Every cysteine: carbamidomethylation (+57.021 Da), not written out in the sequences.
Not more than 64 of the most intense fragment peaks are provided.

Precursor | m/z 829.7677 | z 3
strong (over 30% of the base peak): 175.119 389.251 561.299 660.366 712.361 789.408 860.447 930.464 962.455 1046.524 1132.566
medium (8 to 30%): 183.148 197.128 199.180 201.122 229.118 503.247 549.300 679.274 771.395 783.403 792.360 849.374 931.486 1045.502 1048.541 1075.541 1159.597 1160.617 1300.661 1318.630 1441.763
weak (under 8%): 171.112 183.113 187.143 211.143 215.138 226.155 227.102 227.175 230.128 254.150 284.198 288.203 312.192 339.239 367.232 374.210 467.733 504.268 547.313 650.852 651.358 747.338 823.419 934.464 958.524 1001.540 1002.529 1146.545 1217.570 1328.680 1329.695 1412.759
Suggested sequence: GPEEEHLGILGPVIWAEVGDTIR
Confidence: 99%
Competing matches: none
Modifications: none; Theoretical neutral mass: 2486.2805 Da; Precursor error: +0.3 ppm; Explained intensity: 67%; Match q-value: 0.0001; Source protein: Ceruloplasmin (CP, P00450); Protein's organism: Homo sapiens; Neutral mass: 2486.281 Da; Residues the ladder does not order: G1-H6, P12-V13, G19-D20
Assignments: 171.112 -> internal-LG, 175.119 -> y1, 187.143 -> internal-TI-CO, 197.128 -> internal-PV, 199.180 -> internal-IL-CO, 201.122 -> internal-EV-CO, 215.138 -> internal-TI, 227.102 -> internal-PE, 227.175 -> internal-IL, 229.118 -> internal-EV, 254.150 -> internal-GPV, 284.198 -> internal-LGI, 288.203 -> y2, 367.232 -> internal-LGPV, 389.251 -> y3, 561.299 -> y5, 660.366 -> y6, 679.274 -> b6, 771.395 -> y7-H2O, 789.408 -> y7, 792.360 -> b7, 849.374 -> b8, 860.447 -> y8, 934.464 -> a9, 962.455 -> b9, 1046.524 -> y9, 1075.541 -> b10, 1132.566 -> b11, 1159.597 -> y10, 1328.680 -> b13, 1412.759 -> y13, 1441.763 -> b14

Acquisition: In terms of species, the sample is from Homo sapiens. Recorded for this sample: material: skin, hip; extract: cellular fraction (NaCl/CHAPS). The digestion used trypsin. Instrument of acquisition: LTQ Orbitrap Velos.